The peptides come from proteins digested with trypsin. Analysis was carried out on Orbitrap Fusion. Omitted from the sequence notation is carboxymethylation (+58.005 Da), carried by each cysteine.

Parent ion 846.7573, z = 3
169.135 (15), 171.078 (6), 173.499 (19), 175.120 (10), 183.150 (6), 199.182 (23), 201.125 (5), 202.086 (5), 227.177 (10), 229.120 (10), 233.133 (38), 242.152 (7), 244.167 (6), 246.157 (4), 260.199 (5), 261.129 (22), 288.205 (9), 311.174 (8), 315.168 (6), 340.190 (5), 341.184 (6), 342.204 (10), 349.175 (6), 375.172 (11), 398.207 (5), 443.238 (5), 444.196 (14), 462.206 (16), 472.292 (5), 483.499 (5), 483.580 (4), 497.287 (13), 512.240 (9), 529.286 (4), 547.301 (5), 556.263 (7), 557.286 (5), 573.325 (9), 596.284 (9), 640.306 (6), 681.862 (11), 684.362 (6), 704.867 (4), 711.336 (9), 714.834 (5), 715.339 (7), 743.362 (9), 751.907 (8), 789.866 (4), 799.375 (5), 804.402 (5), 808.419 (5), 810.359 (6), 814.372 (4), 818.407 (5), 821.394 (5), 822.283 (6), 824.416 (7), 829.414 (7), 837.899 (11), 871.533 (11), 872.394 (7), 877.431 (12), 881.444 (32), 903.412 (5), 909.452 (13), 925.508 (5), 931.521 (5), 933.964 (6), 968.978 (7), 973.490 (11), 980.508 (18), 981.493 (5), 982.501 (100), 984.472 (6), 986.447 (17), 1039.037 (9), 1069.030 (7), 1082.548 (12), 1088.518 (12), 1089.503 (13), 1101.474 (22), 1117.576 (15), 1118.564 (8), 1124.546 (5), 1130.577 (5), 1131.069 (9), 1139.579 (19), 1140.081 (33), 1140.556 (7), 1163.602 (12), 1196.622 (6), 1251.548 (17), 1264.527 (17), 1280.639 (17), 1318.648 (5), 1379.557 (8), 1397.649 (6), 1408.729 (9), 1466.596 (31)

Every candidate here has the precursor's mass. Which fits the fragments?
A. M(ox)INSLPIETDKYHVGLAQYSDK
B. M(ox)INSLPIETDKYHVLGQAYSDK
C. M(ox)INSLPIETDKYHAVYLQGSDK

M(ox)INSLPIETDKYHVGLAQYSDK, labeled A. Matches among the b and y ions: 21 for A, 19 for B and 16 for C.

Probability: 99%
Interpreted peaks:
982.501,y17(2+)
233.133,a2
1140.081,y20(2+)+i
881.444,y8
261.129,b2
1139.579,y20(2+)
980.508,y9
1280.639,y11
462.206,b4
1117.576,y10
444.196,b4-H2O
1082.548,y19(2+)
877.431,y15(2+)
375.172,b3
973.490,y17-H2O(2+)
1131.069,y20-NH3(2+)
512.240,y4
1039.037,y18(2+)
1408.729,y12
711.336,y6
311.174,b3-CH4SO
829.414,b14(2+)
556.263,int. PIETD
824.416,y7
242.152,int. GLA
684.362,int. PIETDK
349.175,y3
315.168,int. INS
933.964,y16(2+)
640.306,y5
398.207,b4-CH4SO
1130.577,y20-H2O(2+)
557.286,b5-H2O
340.190,int. PIE
201.125,int. SL
804.402,y14-NH3(2+)
704.867,y12(2+)